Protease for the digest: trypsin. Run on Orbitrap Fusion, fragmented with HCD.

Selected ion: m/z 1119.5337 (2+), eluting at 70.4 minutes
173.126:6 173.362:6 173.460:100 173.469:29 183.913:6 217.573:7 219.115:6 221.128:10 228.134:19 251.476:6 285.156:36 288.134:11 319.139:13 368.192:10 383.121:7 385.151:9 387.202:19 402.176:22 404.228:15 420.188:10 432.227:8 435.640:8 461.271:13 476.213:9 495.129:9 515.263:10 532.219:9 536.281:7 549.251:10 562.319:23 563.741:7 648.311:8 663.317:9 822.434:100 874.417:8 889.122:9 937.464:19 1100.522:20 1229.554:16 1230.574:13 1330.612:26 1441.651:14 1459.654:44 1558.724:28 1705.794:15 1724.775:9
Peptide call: INGFTFVETEYDPYTNTVK - 99%
Precursor error: +0.0 ppm
Intensity explained: 54%
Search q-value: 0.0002
Residues the ladder does not order: I1-N2, T9-E10, P13-Y14, N16-K19
Assigned peaks:
173.126 6 none
173.362 6 none
173.460 100 none
173.469 29 none
183.913 6 none
217.573 7 none
219.115 6 none
221.128 10 none
228.134 19 b2
251.476 6 none
285.156 36 b3
288.134 11 none
319.139 13 int(NGF)
368.192 10 none
383.121 7 none
385.151 9 none
387.202 19 none
402.176 22 none
404.228 15 a4
420.188 10 int(NGFT)
432.227 8 b4
435.640 8 none
461.271 13 y4
476.213 9 int(PYTN)
495.129 9 none
515.263 10 b5-H2O
532.219 9 none
536.281 7 none
549.251 10 none
562.319 23 y5
563.741 7 none
648.311 8 none
663.317 9 b6-NH3
822.434 100 y7
874.417 8 none
889.122 9 none
937.464 19 y8
1100.522 20 y9
1229.554 16 none
1230.574 13 none
1330.612 26 y11
1441.651 14 y12-H2O
1459.654 44 y12
1558.724 28 y13
1705.794 15 y14
1724.775 9 none